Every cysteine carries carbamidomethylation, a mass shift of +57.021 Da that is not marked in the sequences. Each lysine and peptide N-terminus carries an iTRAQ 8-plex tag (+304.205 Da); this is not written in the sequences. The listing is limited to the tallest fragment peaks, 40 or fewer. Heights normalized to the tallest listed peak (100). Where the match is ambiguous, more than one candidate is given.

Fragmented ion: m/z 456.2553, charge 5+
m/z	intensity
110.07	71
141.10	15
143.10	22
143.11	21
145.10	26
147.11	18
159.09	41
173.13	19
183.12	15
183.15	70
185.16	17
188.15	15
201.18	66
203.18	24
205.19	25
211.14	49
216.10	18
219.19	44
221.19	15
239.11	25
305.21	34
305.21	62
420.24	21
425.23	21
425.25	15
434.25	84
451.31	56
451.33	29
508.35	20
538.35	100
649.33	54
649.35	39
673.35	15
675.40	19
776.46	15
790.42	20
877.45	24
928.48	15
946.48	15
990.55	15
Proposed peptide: ETNLDSLPLVDTHSK
Confidence in the match: 99%
Mods: only the fixed ones | Calculated mass: 2276.2473 Da | Matched intensity: 36% | Bond coverage: 7 of 14 | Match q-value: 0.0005 | From protein: Vimentin (VIM, A0ABI7YXG4) | Position in protein: 425-439 | Observed mass: 2276.240 Da
Annotated peaks:
| m/z | ion |
|---|---|
| 451.31 | y1 +K |
| 538.35 | y2 +S |
| 675.40 | y3 +H |
| 990.55 | y6 +VDT |
| 434.25 | b1 +E |
| 649.35 | b3 +TN |
| 877.45 | b5 +LD |
| 946.48 | b6-H2O |
| 110.07 | immonium H |
| 305.21 | cleaved tag |

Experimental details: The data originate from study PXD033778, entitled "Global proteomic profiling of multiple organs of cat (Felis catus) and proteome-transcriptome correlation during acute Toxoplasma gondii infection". Organism of origin: Felis catus. Experimental condition: time: 7 days post-infection. Proteins were proteolysed with trypsin. The mass spectrometer used for acquisition was TripleTOF 5600.